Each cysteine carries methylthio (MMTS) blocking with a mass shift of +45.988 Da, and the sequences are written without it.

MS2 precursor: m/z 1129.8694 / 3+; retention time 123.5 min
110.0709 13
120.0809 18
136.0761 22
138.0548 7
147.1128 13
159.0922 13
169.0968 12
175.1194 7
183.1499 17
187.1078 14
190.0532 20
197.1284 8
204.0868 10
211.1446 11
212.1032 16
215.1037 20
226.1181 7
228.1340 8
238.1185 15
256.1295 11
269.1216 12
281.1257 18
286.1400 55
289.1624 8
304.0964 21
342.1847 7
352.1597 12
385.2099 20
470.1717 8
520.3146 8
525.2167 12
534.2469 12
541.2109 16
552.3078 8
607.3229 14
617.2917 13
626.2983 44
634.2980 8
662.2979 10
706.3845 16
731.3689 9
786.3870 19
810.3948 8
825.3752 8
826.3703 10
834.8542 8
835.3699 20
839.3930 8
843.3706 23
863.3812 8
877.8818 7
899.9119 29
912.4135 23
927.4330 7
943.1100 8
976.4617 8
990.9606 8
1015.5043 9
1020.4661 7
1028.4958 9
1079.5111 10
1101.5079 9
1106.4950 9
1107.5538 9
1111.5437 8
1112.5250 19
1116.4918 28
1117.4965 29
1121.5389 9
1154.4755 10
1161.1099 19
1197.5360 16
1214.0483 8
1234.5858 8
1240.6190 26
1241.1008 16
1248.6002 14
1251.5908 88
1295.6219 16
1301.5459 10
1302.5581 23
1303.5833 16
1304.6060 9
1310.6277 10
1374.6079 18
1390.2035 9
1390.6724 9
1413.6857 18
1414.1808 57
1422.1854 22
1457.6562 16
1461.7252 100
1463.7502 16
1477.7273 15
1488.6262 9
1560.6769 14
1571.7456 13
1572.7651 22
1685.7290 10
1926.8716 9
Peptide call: DVAVSYYHFDLM[Oxidation]NNIQPLPGTWEEYLEK
Match confidence: 99%
Mods: oxidation on M12 | Matched intensity: 45% | Bond coverage: 14 of 27 | Neutral mass: 3386.586 Da | Stretches of unproven order: D1-V2, S5-Y7, H8-D10, P17-L18, P19-W22, Y25-E27
Assigned peaks:
| m/z | ion |
|---|---|
| 1461.7252 | y12 |
| 1251.5908 | y10 |
| 286.1400 | b3 |
| 626.2983 | y10++ |
| 899.9119 | b15++ |
| 843.3706 | b14++ |
| 1572.7651 | y13-NH3 |
| 136.0761 | imm Y |
| 385.2099 | b4 |
| 215.1037 | b2 |
| 786.3870 | y13-H2O++ |
| 120.0809 | imm F |
| 183.1499 | int PL-CO |
| 1197.5360 | b10 |
| 1295.6219 | y21++ |
| 1457.6562 | b12 |
| 238.1185 | int PGT-H2O |
| 187.1078 | a2 |
| 159.0922 | imm W |
| 110.0709 | imm H |
| 147.1128 | y1 |
| 617.2917 | b6-H2O |
| 211.1446 | int PL |
| 256.1295 | int PGT |
| 1685.7290 | b14 |
| 1310.6277 | b11 |
| 1079.5111 | y8-H2O |
| 731.3689 | y12++ |
| 1926.8716 | b16 |
| 228.1340 | int NI |
| 834.8542 | b14-NH3++ |
| 552.3078 | y4 |
| 810.3948 | y6 |
| 226.1181 | int QP |

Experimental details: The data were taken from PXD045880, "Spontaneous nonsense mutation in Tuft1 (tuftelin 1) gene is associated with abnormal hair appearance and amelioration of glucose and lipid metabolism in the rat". Organism(s): Rattus norvegicus. Digested with trypsin. Fragmentation by HCD; spectra measured on Orbitrap Exploris 480.